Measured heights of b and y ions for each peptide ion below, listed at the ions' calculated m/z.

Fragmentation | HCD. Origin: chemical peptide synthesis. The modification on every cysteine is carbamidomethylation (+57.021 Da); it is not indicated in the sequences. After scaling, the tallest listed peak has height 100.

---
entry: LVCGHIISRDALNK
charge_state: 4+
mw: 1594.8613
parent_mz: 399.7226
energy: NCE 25
ms2:
  147.113: 5  # y1
  213.160: 6  # b2
  261.156: 3  # y2
  389.560: 6  # y10^3
  402.222: 2  # y7^2
  408.567: 3  # y11^3
  445.277: 2  # y4
  458.764: 9  # y8^2
  461.910: 100  # y12^3
  494.933: 54  # y13^3
  515.306: 9  # y9^2
  567.271: 3  # b5
  583.836: 5  # y10^2
  611.822: 4  # b11^2
  612.346: 21  # y11^2
  692.362: 15  # y12^2
  916.521: 1  # y8

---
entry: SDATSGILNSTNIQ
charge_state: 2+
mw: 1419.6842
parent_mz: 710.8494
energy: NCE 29
ms2:
  203.066: 65  # b2
  274.103: 84  # b3
  375.151: 61  # b4
  519.205: 34  # b6
  632.289: 100  # b7
  745.373: 68  # b8
  789.410: 47  # y7
  859.416: 19  # b9

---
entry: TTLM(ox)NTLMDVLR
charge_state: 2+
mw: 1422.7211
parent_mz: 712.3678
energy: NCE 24
ms2:
  175.119: 12  # y1
  203.103: 14  # b2
  288.203: 15  # y2
  316.187: 5  # b3
  387.271: 13  # y3
  463.222: 25  # b4
  502.298: 26  # y4
  554.778: 23  # y9^2
  577.265: 4  # b5
  611.320: 100  # y10^2
  633.339: 38  # y5
  661.844: 17  # y11^2
  678.313: 5  # b6
  746.423: 45  # y6
  791.397: 4  # b7
  847.471: 28  # y7
  961.514: 73  # y8
  1108.549: 50  # y9
  1221.633: 21  # y10

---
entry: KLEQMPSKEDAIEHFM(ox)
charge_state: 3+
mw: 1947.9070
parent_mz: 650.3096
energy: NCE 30
ms2:
  166.053: 100  # y1
  242.186: 22  # b2
  313.122: 96  # y2
  450.181: 52  # y3
  499.287: 17  # b4
  536.279: 43  # b9^2
  568.258: 22  # y9^2
  579.223: 48  # y4
  593.792: 43  # b10^2
  611.774: 17  # y10^2
  629.311: 87  # b11^2
  630.328: 74  # b5
  660.300: 74  # y11^2
  692.307: 30  # y5
  725.821: 30  # y12^2
  727.381: 13  # b6
  750.374: 30  # b13^2
  763.344: 48  # y6
  789.850: 17  # y13^2
  814.413: 57  # b7
  818.904: 43  # b14^2
  854.371: 74  # y14^2
  878.371: 65  # y7
  910.913: 70  # y15^2
  942.508: 13  # b8
  1007.414: 61  # y8
  1135.509: 9  # y9
  1222.541: 13  # y10
  1319.594: 30  # y11